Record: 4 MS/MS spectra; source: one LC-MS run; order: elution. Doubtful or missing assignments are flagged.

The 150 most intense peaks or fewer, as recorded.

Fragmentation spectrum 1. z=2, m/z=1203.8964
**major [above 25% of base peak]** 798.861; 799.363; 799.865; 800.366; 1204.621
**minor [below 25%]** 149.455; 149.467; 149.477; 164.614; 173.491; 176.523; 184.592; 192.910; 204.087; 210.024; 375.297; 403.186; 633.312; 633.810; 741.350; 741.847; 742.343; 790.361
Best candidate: none found

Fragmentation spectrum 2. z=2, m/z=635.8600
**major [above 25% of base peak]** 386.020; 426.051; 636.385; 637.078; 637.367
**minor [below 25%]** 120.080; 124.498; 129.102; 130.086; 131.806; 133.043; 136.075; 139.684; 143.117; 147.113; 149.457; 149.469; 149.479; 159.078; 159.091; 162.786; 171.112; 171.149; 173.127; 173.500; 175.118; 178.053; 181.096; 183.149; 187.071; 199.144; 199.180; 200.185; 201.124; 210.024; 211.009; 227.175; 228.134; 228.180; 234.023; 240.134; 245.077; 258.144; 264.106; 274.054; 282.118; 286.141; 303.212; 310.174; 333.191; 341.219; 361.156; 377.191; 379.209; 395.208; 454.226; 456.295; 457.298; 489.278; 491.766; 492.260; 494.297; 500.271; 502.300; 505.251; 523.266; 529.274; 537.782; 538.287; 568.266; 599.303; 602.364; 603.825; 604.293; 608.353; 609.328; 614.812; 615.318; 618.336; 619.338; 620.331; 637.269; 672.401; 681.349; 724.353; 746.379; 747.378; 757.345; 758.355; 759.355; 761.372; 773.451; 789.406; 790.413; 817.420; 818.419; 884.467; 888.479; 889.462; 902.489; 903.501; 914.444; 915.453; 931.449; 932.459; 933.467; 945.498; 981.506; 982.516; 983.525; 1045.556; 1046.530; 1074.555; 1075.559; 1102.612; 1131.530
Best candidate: ILLNAGAEINSR
Probability: 85%
Competing matches: something else 15%
Interpreted peaks: y1 175.118; a2 199.180; a2 isotope 200.185; b2 227.175; b2 isotope 228.180; y4 489.278; y7 746.379; y7 isotope 747.378; y8 817.420; y9 931.449

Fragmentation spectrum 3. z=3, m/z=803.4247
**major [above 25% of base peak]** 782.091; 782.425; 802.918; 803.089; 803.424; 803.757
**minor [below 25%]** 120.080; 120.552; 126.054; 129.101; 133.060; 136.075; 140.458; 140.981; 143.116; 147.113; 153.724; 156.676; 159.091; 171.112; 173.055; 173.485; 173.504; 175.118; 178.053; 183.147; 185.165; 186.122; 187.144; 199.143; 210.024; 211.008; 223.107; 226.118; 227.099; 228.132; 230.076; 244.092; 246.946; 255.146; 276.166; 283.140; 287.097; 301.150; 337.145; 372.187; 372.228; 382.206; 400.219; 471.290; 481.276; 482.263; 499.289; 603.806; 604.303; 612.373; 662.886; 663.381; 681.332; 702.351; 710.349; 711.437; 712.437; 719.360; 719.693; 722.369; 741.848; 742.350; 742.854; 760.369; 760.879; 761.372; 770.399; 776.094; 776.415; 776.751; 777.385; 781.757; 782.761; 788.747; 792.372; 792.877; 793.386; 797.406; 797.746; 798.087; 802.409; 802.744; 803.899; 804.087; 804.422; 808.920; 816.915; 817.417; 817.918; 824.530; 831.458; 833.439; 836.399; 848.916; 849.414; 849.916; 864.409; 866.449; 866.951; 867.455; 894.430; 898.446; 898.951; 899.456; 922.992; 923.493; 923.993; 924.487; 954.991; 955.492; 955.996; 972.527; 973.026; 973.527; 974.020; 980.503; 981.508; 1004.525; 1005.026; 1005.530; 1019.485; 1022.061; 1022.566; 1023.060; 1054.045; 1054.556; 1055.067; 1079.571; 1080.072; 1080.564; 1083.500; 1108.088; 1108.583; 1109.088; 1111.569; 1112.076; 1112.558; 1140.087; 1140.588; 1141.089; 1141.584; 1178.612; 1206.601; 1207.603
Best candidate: not identified
Several fragments fit a peptide of similar m/z: KGDVVIVLTGWRPGSGFTNTM[Oxidation]R/3 at m/z 803.09, with y1 175.118; b2 186.122; b3 301.150; b4 400.219; b5 499.289; b6 612.373; b7 711.437

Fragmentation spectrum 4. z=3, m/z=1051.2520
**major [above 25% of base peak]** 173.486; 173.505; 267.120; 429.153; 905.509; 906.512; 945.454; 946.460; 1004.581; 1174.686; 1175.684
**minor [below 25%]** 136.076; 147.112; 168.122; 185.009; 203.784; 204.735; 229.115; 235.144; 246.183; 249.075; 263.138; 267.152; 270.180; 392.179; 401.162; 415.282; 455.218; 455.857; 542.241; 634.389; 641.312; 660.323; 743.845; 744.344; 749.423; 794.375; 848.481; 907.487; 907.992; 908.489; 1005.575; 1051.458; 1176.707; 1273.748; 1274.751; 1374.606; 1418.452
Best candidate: not identified

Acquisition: The sample was prepared from Mus musculus. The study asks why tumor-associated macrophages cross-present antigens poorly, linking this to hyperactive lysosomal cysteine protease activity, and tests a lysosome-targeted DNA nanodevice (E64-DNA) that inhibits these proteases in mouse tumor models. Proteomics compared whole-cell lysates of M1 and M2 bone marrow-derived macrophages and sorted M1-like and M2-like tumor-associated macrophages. Cells lysed in 4% sodium deoxycholate, reduced with DTT, alkylated with iodoacetamide, trypsin digested overnight, SDC removed by TFA precipitation, desalted on Oasis HLB µElution plate; LC-MS/MS on Orbitrap Fusion Lumos. Peptides were generated by digestion with trypsin. Fragment spectra were generated by HCD and measured on Orbitrap Fusion Lumos.